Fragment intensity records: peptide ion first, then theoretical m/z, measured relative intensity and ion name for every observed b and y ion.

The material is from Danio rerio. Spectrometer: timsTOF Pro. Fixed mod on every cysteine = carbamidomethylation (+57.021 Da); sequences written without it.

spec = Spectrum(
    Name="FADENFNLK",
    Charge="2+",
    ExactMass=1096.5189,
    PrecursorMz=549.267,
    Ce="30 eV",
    productMz=[260.197, 334.140, 374.240, 463.182, 521.308, 577.225, 635.351, 724.294, 764.394, 879.421, 950.458, 951.421],
    i=[384, 330, 375, 286, 544, 598, 518, 259, 339, 1000, 491, 98],
    label=["y2", "b3", "y3", "b4", "y4", "b5", "y5", "b6", "y6", "y7", "y8", "b8"]
)

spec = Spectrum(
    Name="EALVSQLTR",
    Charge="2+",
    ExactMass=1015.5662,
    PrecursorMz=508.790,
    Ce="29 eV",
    productMz=[201.087, 276.167, 314.171, 389.251, 413.239, 500.271, 517.309, 604.341, 628.330, 703.410, 816.494, 887.531],
    i=[74, 240, 141, 333, 133, 90, 527, 1000, 56, 179, 258, 82],
    label=["b2", "y2", "b3", "y3", "b4", "b5", "y4", "y5", "b6", "y6", "y7", "y8"]
)

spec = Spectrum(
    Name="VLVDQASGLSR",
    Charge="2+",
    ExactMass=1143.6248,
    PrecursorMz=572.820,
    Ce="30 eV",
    productMz=[213.160, 262.151, 312.228, 375.235, 427.255, 432.257, 519.289, 555.314, 590.326, 626.351, 713.383, 718.384, 770.404, 833.411, 883.488, 932.480, 1045.564],
    i=[140, 210, 179, 156, 280, 455, 673, 140, 673, 152, 47, 284, 39, 1000, 128, 545, 160],
    label=["b2", "y2", "b3", "y3", "b4", "y4", "y5", "b5", "y6", "b6", "b7", "y7", "b8", "y8", "b9", "y9", "y10"]
)

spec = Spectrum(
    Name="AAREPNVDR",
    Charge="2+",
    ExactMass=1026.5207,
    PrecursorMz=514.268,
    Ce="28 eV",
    productMz=[299.183, 389.214, 428.225, 503.257, 600.310, 639.321, 729.353, 738.389, 853.416],
    i=[430, 326, 709, 360, 1000, 337, 430, 488, 360],
    label=["b3", "y3", "b4", "y4", "y5", "b6", "y6", "b7", "b8"]
)

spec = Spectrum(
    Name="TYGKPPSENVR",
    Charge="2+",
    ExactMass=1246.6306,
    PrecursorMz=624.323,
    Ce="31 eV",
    productMz=[388.230, 450.235, 517.273, 547.287, 604.305, 701.358, 798.410, 983.527],
    i=[153, 153, 407, 373, 424, 322, 1000, 576],
    label=["y3", "b4", "y4", "b5", "y5", "y6", "y7", "y9"]
)

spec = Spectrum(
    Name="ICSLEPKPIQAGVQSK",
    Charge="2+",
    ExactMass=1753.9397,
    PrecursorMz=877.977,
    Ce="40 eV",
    productMz=[234.145, 274.122, 361.154, 362.203, 461.272, 474.238, 518.293, 589.330, 603.281, 700.333, 717.389, 828.428, 830.473, 927.526, 1055.621, 1152.674],
    i=[162, 574, 706, 397, 544, 956, 412, 1000, 779, 735, 162, 162, 177, 941, 618, 882],
    label=["y2", "b2", "b3", "y3", "y4", "b4", "y5", "y6", "b5", "b6", "y7", "b7", "y8", "y9", "y10", "y11"]
)